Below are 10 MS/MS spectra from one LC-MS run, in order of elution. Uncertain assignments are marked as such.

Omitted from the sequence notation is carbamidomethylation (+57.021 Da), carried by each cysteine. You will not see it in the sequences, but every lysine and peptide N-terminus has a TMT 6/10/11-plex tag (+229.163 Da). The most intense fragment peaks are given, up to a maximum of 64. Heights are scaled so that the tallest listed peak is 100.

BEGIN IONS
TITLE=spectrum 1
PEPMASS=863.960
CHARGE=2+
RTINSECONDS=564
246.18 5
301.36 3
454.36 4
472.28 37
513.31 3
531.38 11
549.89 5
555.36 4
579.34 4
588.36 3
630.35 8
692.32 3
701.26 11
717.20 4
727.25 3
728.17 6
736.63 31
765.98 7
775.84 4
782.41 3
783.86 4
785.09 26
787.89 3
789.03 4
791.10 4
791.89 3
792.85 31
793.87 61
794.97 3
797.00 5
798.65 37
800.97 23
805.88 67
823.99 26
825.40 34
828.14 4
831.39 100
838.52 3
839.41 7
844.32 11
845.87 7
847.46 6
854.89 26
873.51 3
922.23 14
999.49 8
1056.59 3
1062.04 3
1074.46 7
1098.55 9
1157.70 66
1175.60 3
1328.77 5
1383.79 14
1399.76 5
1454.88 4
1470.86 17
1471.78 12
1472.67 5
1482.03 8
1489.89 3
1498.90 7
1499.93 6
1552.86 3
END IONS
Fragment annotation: y(2) (246.18); y(4) (472.28); b(1) (301.36); b(3) (531.38); b(4) (630.35); b(9) (1482.03); b(10) (1552.86); y(4)-18 (454.36); y(5)-98 (555.36); y(7)-98 (999.49); y(8)-98 (1098.55); y(10)-98 (1328.77); b(3)-18 (513.31); b(6)-18 (1056.59); b(7)-98 (1157.70); b(9)-98 (1383.79); b(10)-98 (1454.88); b(10)-98(2+) (728.17); prec-18(2+) (854.89)
Putative peptide: ATEVSKT(+79.97)PEAR (confidence 99%)
Protein match: Melanoma-associated antigen D2 (MAGED2, Q9UNF1)
Protein positions: 66-76

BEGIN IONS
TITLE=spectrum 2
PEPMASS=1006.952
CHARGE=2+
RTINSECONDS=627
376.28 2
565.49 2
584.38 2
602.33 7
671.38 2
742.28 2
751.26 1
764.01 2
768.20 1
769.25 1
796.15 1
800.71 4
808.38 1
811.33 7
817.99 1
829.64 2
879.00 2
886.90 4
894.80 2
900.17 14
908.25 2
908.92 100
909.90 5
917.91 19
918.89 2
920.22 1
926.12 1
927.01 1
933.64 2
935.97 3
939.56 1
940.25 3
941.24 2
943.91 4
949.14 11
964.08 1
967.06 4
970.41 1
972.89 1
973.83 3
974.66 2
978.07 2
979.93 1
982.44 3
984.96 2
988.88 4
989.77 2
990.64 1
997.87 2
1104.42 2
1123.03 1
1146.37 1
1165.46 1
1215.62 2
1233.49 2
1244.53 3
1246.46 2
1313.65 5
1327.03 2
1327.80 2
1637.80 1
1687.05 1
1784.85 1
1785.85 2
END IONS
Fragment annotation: y(1) (376.28); y(3) (602.33); y(7) (1104.42); b(9) (1244.53); y(4)-98 (671.38); y(5)-98 (808.38); b(6)-98 (811.33); b(10)-98 (1313.65); prec-18(2+) (997.87)
Putative peptide: FNGGHS(+79.97)PTHS(+79.97)PEK (confidence 98%)
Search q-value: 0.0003
Protein match: CD2-associated protein (CD2AP, Q9Y5K6)
Protein positions: 505-517

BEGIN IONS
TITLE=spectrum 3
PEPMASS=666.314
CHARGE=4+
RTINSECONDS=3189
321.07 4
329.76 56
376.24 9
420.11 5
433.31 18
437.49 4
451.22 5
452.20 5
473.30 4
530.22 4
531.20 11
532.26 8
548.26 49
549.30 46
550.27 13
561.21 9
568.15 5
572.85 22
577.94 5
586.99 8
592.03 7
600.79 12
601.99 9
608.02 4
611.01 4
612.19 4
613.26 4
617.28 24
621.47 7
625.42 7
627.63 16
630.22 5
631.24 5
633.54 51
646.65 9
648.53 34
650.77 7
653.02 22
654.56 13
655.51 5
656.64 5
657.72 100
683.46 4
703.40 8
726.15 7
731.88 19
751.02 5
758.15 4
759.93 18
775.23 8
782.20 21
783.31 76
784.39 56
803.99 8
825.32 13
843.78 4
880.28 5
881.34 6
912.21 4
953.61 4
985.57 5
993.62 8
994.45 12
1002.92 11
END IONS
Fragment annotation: y(1) (376.24); y(2) (433.31); y(3) (561.21); y(4)(2+) (329.76); y(9)(2+) (572.85); y(11)(2+) (703.40); y(12)(2+) (731.88); y(13)(2+) (775.23); b(5) (825.32); b(13)(2+) (759.93); y(14)(2+) or b(15)-98(2+) (803.99); b(18)(2+) or b(19)-98(2+) (1002.92)
Putative peptide: LS(+79.97)SEVSGSGSGNFGEEGNPQGK (confidence 40%) or LSS(+79.97)EVSGSGSGNFGEEGNPQGK (confidence 35%) or LSSEVS(+79.97)GSGSGNFGEEGNPQGK (confidence 5%) or LSSEVSGSGS(+79.97)GNFGEEGNPQGK (confidence 5%)
Protein match: Insulin receptor substrate 4 (IRS4, O14654)
Protein positions: 456-477

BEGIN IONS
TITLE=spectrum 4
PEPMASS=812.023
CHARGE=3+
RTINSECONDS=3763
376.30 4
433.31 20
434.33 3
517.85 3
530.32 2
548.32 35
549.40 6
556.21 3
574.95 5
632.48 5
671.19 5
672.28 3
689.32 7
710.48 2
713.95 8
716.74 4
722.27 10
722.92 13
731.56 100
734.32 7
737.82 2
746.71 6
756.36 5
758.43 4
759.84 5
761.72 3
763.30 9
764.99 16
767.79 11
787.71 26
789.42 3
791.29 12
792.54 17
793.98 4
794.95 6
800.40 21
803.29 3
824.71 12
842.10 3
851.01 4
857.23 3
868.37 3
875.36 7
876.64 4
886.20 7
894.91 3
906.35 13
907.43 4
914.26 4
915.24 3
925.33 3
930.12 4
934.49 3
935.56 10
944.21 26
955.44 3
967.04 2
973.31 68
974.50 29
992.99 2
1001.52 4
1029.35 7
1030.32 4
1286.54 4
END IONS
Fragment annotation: y(1) (376.30); y(2) (433.31); y(3) (548.32); y(4) (734.32); y(5) (791.29); y(6) (906.35); y(8)(2+) (574.95); y(11)(2+) (731.56); y(12)(2+) (824.71); y(14)(2+) (925.33); b(6) (973.31); b(9) (1286.54); b(11)(2+) (764.99); b(14)(2+) (944.21); y(3)-18 (530.32); y(11)-18(2+) (722.27); b(5)-98 (689.32); b(6)-98 (875.36); b(14)-98(2+) (894.91); y(2)+i (434.33); y(3)+i (549.40); y(6)+i (907.43); b(6)+i (974.50)
Putative peptide: SS(+79.97)TSDWPTDNQDGWDGK (confidence 35%) or SSTS(+79.97)DWPTDNQDGWDGK (confidence 25%) or SST(+79.97)SDWPTDNQDGWDGK (confidence 25%) or S(+79.97)STSDWPTDNQDGWDGK (confidence 10%)
Protein match: Histone acetyltransferase KAT6A (KAT6A, Q92794)
Protein positions: 447-463

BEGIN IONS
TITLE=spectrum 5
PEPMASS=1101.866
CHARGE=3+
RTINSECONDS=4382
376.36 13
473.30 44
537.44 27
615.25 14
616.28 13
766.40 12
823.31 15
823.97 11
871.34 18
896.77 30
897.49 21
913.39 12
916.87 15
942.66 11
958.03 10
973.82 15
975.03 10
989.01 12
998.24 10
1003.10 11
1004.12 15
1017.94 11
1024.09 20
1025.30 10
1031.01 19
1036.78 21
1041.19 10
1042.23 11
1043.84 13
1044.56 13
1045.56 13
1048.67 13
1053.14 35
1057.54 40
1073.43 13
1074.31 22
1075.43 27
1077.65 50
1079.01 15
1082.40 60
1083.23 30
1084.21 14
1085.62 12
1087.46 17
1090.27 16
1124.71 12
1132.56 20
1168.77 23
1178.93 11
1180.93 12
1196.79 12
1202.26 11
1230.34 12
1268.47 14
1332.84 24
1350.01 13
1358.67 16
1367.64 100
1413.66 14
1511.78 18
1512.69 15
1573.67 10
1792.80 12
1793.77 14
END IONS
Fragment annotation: y(1) (376.36); y(2) (473.30); y(13) (1511.78); b(3) (615.25); b(7) (1073.43); b(7)(2+) (537.44); b(11)(2+) (766.40); b(12)(2+) (823.31); b(13) (1792.80); b(13)(2+) (896.77); b(15)(2+) (989.01); b(18)(2+) (1132.56); b(20)(2+) (1196.79); b(22)(2+) (1268.47); b(23)(2+) (1332.84); y(7)-98 (871.34); y(13)-98 (1413.66); y(20)-98(2+) (1124.71); b(24)-98(2+) (1367.64); y(8)-98 or y(16)-18(2+) (942.66); y(13)+i (1512.69); b(13)+i (1793.77)
Putative peptide: RNDEITDESLENFPSSTVAGGSQS(+79.97)PK (confidence 95%) or RNDEITDESLENFPSSTVAGGS(+79.97)QSPK (confidence 5%)
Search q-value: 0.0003
Protein match: Protein artemis (DCLRE1C, Q96SD1)
Protein positions: 495-520

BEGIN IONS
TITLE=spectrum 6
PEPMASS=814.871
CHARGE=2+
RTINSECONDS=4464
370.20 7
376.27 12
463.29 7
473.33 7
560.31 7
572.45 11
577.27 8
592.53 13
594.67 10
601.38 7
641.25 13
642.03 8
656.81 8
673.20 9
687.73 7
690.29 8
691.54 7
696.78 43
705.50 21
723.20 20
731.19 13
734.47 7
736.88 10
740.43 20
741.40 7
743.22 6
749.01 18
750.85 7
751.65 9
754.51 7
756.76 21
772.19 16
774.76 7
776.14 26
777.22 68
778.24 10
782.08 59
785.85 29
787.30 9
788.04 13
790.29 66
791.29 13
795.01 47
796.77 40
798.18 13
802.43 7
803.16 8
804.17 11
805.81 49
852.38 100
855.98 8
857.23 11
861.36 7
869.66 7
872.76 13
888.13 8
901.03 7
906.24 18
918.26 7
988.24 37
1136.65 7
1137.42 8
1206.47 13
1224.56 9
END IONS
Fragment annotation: y(7) (777.22); y(8) (906.24); b(5) (723.20); b(6) (852.38); b(9) (1137.42); b(10) (1224.56); b(2)-98 (370.20); b(6)-98 (754.51); b(10)-18 (1206.47); prec-18(2+) (805.81); y(7)+i (778.24)
Putative peptide: GT(+79.97)PSAEPSTSWSL (confidence 65%) or GTPS(+79.97)AEPSTSWSL (confidence 25%)
Protein match: AT-rich interactive domain-containing protein 3B (ARID3B, Q8IVW6)
Protein positions: 549-561

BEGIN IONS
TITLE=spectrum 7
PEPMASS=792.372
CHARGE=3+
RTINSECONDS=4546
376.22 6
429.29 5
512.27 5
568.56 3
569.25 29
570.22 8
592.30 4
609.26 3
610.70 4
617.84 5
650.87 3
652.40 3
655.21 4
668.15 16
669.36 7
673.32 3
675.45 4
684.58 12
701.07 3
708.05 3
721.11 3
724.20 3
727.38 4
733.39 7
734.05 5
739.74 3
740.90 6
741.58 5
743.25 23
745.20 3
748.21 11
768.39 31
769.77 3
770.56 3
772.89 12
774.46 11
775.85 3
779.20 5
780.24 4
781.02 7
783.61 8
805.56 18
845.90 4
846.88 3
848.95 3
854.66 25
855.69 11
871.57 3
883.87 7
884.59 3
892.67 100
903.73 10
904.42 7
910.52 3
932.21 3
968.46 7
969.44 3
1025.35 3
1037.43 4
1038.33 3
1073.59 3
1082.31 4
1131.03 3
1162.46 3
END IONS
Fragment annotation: y(5) (512.27); y(6) (569.25); y(7) (668.15); y(9) (910.52); y(10) (1025.35); b(2) (429.29); b(5) (768.39); b(7) (968.46); b(13)(2+) (854.66); b(14)(2+) (903.73); b(11)-98(2+) (684.58); b(13)-98(2+) (805.56); y(6)+i (570.22); b(7)+i (969.44)
Putative peptide: QAPELSLS(+79.97)SQDLEVGGNQGH (confidence 50%) or QAPELSLSS(+79.97)QDLEVGGNQGH (confidence 40%) or QAPELS(+79.97)LSSQDLEVGGNQGH (confidence 5%)
Protein match: Isoform DFF35 of DNA fragmentation factor subunit alpha (DFFA, O00273-2)
Protein positions: 249-268

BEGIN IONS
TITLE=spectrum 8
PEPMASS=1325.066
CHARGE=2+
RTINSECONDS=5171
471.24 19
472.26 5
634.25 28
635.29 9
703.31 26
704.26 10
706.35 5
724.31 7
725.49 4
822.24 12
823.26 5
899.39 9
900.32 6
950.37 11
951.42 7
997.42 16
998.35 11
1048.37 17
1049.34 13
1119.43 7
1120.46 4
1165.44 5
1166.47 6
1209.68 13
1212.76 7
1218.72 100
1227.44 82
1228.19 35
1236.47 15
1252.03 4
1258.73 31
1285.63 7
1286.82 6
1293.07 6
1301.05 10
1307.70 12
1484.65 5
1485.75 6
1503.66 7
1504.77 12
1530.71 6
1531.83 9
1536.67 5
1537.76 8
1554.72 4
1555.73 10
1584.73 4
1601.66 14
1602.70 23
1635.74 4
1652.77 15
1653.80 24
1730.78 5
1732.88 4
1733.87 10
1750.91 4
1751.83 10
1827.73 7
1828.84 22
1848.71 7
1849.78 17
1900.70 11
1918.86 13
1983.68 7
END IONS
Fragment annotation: y(5) (471.24); y(8) (822.24); y(10) (1048.37); y(11) (1119.43); y(14) (1484.65); y(15) (1555.73); y(16) (1652.77); y(17) (1751.83); y(18) (1848.71); b(4) (634.25); b(7) (997.42); b(9) (1165.44); b(12) (1530.71); b(13) (1601.66); b(15) (1827.73); y(8)-98 (724.31); y(10)-98 (950.37); y(15)-18 (1537.76); y(16)-98 (1554.72); y(16)-17 (1635.74); y(17)-98 (1653.80); y(18)-98 (1750.91); b(5)-98 (703.31); b(7)-98 (899.39); b(11)-98 (1285.63); b(13)-98 (1503.66); y(5)+i (472.26); b(4)+i (635.29); b(5)-98+i (704.26); y(8)+i (823.26); b(7)-98+i (900.32); b(7)+i (998.35); y(10)+i (1049.34); y(11)+i (1120.46); b(11)-98+i (1286.82); y(14)+i (1485.75)
Putative peptide: SAMDS(+79.97)PVPASMFAPEPSS(+79.97)PGAAR (confidence 85%) or SAMDS(+79.97)PVPASMFAPEPS(+79.97)SPGAAR (confidence 10%)
Protein match: GTP-binding protein 1 (GTPBP1, O00178)
Protein positions: 8-30

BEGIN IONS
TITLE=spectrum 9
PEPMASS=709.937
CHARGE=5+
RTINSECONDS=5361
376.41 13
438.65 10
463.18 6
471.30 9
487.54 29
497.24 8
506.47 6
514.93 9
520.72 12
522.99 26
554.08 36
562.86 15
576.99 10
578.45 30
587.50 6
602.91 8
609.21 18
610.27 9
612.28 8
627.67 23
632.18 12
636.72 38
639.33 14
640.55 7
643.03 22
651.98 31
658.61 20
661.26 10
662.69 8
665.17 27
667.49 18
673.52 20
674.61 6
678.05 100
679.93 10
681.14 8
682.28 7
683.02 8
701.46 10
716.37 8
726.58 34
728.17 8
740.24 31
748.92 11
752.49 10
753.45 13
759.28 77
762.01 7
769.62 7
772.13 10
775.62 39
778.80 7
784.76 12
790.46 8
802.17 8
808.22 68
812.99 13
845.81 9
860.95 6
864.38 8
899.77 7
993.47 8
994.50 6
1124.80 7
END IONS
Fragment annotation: y(1) (376.41); y(6)(2+) (487.54); y(7)(2+) (522.99); y(8)(2+) (587.50); y(9)(2+) (651.98); y(10)(2+) (716.37); y(14)(3+) (609.21); y(17)(3+) (740.24); y(18)(3+) (759.28); y(19)(3+) (808.22); y(20)(3+) (845.81); b(2) (471.30); b(4) (639.33); b(5) (752.49); b(9) (1124.80); y(10)-98(2+) (667.49); y(18)-98(3+) (726.58); y(19)-98(3+) (775.62); b(15)-98(2+) (860.95)
Putative peptide: QLPALDGSLM(+15.99)GPES(+79.97)PPAQEEEAPVS(+79.97)PHK (confidence 98%)
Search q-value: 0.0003
Protein match: Protein KRI1 homolog (KRI1, Q8N9T8)
Protein positions: 615-642

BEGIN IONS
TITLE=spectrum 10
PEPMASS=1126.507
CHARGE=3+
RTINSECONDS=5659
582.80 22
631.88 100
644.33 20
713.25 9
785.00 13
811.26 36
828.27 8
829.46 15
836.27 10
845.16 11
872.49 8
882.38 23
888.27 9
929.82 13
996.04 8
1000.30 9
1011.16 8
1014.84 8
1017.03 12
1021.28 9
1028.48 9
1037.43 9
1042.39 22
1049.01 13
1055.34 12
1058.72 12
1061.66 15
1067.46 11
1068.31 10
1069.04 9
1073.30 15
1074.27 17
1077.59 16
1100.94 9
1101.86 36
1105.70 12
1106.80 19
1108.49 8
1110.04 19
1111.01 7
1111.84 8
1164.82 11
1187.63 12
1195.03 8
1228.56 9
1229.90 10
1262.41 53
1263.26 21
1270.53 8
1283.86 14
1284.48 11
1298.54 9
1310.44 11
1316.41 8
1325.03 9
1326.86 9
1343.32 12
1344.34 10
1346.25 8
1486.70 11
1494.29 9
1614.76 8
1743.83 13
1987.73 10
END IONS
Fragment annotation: y(6) (644.33); y(7) (811.26); y(11) (1262.41); y(11)(2+) (631.88); y(17)(2+) (1011.16); b(6) (828.27); b(8) (1042.39); b(10) (1228.56); b(12) (1486.70); b(13) (1614.76); b(14) (1743.83); b(14)(2+) (872.49); b(16) (1987.73); b(17)(2+) (1058.72); b(21)(2+) (1284.48); y(7)-98 (713.25); y(10)-98 (1067.46); y(8) or y(15)(2+) (882.38); y(11)+i (1263.26)
Putative peptide: LALDGETLGEEEQEDEQPPWAS(+79.97)PSPTSR (confidence 80%) or LALDGETLGEEEQEDEQPPWASPS(+79.97)PTSR (confidence 10%)
Protein match: Protein scribble homolog (SCRIB, Q14160)
Protein positions: 1416-1443

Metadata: Species: Homo sapiens. Sample conditions: strain: HEK293T; material: cells; extract: phosphopeptide enrichment (Fe-NTA); fraction: 4. The sample was digested using trypsin. Mass spectrometer: Orbitrap Fusion Lumos. Fragmentation method: CID. Fragments were measured at unit resolution, so match them within 0.5 m/z.